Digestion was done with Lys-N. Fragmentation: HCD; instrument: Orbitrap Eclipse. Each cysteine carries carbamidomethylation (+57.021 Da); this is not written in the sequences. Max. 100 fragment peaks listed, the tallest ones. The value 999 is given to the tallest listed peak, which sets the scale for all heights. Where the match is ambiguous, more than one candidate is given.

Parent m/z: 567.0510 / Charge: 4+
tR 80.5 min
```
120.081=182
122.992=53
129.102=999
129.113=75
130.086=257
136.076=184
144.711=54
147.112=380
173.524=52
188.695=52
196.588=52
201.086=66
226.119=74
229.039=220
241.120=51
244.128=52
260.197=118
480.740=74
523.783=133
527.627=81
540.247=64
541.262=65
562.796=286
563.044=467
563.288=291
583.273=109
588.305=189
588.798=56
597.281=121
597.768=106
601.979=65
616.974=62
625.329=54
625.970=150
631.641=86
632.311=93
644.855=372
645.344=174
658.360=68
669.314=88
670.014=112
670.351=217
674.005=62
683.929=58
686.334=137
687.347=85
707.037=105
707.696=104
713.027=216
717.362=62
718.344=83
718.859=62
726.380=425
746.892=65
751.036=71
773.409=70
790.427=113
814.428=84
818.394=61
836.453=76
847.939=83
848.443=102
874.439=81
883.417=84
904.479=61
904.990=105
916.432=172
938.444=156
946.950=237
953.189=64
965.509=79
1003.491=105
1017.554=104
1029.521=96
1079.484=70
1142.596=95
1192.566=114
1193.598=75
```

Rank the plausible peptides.
- KEAELDKYLECRVEEIIK - secure, 99%

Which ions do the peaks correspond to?
y1-H2O (129.102), prec-NH3^4+ 13C (563.044), y11^2+ (726.380), y1 (147.112), y10^2+ (644.855), prec-NH3^4+ (562.796), y1-NH3 (130.086), b15^2+ (946.950), y16^3+ 13C (670.351), y17^3+ (713.027), y9^2+ (588.305), imm(Y) (136.076), b15-NH3^2+ (938.444), b6 (686.334), y8^2+ (523.783), y2 (260.197), y12^2+ (790.427), y16^3+ (670.014), b17^3+ (707.037), b16^2+ (1003.491), y13^2+ 13C (848.443), y8-NH3 (1029.521), b6-NH3 (669.314), b15^3+ (631.641), b7 (814.428), y13^2+ (847.939), imm(R) (129.113), b8-NH3^2+ (480.740), internal EA (201.086), y14^2+ (904.479), internal DK (244.128), b2-NH3 (241.120)

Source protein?
Protein phosphatase 1A (PPM1A, P35813), residues 304 to 321.

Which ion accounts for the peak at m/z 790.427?
mz=790.427; ion=y12^2+; description=the last 12 residues (KYLECRVEEIIK), charge 2+

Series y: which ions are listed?
y1, y2, y8, y9, y10, y11, y12, y13, y14, y16 and y17.

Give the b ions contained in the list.
b6, b7, b15, b16 and b17.